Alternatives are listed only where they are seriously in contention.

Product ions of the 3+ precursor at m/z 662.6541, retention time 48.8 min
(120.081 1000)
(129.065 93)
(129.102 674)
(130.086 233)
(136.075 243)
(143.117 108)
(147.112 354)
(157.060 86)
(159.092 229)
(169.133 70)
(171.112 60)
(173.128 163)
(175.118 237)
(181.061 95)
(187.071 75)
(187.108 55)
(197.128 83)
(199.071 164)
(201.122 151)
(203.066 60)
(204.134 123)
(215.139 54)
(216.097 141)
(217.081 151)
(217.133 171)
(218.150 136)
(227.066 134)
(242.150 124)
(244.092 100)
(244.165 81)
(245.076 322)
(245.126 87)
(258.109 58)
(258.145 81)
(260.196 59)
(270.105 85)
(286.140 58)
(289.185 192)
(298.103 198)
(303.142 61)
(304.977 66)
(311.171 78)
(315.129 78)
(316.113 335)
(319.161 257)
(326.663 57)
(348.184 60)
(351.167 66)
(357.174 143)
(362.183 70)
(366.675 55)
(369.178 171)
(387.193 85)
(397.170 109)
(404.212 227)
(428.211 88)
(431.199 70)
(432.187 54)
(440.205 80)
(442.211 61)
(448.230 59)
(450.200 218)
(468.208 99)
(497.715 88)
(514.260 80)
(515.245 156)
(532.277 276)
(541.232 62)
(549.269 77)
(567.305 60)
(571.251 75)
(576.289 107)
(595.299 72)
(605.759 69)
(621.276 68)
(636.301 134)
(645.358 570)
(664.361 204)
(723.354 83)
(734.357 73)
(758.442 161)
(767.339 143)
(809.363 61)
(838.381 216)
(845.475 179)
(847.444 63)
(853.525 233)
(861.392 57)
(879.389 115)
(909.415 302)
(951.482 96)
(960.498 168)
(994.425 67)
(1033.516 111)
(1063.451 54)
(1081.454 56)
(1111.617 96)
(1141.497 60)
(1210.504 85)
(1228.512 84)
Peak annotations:
y1 147.112
y2 218.150
y3 289.185
y4 404.212
y5 532.277
y6 645.358
y7 758.442
y8 845.475
y9 960.498
b2 245.126
b5 595.299
b6++ 326.663
b7 723.354
b7++ 362.183
b11 1141.497
b11++ 571.251
b12 1228.512
y1-H2O 129.102
y1-NH3 130.086
y2-NH3 201.122
y4-NH3 387.193
y5-H2O 514.260
y5-NH3 515.245
b9-H2O++ 440.205
b12-H2O 1210.504
b12-H2O++ 605.759
a2 217.133
a5 567.305
int. GAS 216.097
int. DAA 258.109
int. PVN 311.171
int. QDA 315.129
int. LQD 357.174
int. LQDA 428.211
int. PVNH 448.230
int. PVNHGA 576.289
imm(F) 120.081
Interpretation: FPVNHGASSEDSLLQDAAK
P(correct): 99%
Mods: none; Chemical formula: C85H132N24O31; Precursor error: -4.3 ppm; Cleavages seen: 13 of 18; From protein: Ubiquitin carboxyl-terminal hydrolase isozyme L1 (Uchl1, Q9R0P9); Species: Mus musculus; Measured neutral mass: 1984.940 Da; Order not fixed by the main ion series: F1-P2, V3-H5, S8-E10

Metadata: Organism of origin: Mus musculus. The sample: material: male germ cells; fraction: fraction 1. Digested with trypsin. Recorded with HCD fragmentation (instrument: Q Exactive HF).